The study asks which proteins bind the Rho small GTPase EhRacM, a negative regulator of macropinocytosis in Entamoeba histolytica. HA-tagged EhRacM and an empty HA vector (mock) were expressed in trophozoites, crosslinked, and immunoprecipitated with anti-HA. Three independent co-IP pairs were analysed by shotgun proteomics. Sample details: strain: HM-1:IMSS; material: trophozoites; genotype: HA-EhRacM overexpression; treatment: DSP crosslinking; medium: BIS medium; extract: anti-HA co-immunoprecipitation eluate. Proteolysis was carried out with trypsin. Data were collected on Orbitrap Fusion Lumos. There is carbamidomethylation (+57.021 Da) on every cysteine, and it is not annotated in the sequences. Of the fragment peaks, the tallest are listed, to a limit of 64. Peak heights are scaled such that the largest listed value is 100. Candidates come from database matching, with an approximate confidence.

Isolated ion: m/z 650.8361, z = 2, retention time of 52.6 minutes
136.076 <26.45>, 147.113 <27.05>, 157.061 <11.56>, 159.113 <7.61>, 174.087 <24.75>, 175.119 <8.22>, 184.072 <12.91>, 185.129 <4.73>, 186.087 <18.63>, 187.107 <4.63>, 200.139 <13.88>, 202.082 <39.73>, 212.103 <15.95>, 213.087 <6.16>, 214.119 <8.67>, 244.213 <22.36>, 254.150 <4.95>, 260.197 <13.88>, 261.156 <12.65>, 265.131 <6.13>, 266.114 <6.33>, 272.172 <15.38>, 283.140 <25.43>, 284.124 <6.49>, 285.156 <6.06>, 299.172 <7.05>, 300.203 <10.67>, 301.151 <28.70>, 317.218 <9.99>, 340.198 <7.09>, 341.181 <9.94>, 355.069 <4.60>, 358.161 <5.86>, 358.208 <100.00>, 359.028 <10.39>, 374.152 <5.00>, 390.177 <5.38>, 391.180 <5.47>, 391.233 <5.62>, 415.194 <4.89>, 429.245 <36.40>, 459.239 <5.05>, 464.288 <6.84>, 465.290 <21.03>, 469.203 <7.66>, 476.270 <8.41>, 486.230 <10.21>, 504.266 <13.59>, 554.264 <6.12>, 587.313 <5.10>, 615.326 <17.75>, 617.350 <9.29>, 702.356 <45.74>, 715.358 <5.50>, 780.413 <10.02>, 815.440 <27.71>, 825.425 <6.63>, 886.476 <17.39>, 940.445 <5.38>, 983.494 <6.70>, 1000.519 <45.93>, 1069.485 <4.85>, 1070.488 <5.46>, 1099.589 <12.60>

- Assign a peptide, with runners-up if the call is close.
  NSVNAISWAPNK (confidence 99%)

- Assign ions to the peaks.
  147.113 is y1, 159.113 is internal-SV-CO, 174.087 is a2, 184.072 is b2-H2O, 185.129 is internal-AI, 186.087 is internal-NA, 187.107 is internal-SV, 202.082 is b2, 212.103 is internal-PN, 214.119 is internal-VN, 261.156 is y2, 283.140 is b3-H2O, 284.124 is b3-NH3, 285.156 is internal-VNA, 299.172 is internal-NAI, 301.151 is b3, 340.198 is y3-H2O, 341.181 is y3-NH3, 358.208 is y3, 415.194 is b4, 429.245 is y4, 469.203 is b5-NH3, 486.230 is b5, 615.326 is y5, 702.356 is y6, 815.440 is y7, 886.476 is y8, 983.494 is y9-NH3, 1000.519 is y9, 1099.589 is y10

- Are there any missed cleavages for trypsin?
  Count: 0.

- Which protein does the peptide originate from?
  Transcription initiation factorTFIID subunitTaf73, putative (EHI_191920, C4M743), residues 237 to 248 (not unique: other genes encoding it, 1).